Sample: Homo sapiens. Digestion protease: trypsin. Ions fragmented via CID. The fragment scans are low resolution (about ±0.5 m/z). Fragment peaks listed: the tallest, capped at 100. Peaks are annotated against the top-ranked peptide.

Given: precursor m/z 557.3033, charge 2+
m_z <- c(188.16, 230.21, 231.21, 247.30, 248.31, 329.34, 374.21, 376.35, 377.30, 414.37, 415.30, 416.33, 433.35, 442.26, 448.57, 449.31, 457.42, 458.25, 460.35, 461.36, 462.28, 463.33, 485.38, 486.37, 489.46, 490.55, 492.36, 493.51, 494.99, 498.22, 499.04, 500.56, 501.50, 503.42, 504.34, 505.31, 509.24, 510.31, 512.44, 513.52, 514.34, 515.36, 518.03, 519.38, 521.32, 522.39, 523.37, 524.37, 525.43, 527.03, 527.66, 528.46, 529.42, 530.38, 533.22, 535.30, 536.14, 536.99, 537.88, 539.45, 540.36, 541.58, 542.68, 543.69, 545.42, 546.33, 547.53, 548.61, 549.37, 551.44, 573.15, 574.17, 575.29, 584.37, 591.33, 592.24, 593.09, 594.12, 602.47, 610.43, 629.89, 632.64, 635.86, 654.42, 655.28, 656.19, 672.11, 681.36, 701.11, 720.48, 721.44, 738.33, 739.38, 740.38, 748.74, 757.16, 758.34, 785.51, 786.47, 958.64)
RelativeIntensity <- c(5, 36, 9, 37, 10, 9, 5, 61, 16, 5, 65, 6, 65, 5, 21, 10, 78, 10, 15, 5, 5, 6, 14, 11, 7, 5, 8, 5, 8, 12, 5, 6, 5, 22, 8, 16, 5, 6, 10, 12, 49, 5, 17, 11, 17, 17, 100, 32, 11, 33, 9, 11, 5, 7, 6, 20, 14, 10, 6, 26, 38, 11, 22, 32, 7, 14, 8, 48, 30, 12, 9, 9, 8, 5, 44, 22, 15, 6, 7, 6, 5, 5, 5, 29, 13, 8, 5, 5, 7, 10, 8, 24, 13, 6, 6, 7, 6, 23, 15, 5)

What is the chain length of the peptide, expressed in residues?
The peptide is 7 residues long.

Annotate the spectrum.
mz,ion
376.35,y1
523.37,y2
654.42,y3
785.51,y4
457.42,y5 2+
329.34,b3
460.35,b4
591.33,b5
738.33,b6
442.26,b4-H2O
548.61,precursor-H2O 2+
377.30,y1 isotope
461.36,b4 isotope
524.37,y2 isotope
592.24,b5 isotope
655.28,y3 isotope
739.38,b6 isotope
786.47,y4 isotope

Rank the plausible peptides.
- TVQMMFK[+229.1629] [0.95]

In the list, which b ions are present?
b3, b4, b5 and b6.

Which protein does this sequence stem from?
Serpin B8 (SERPINB8, P50452), residues 193 to 199.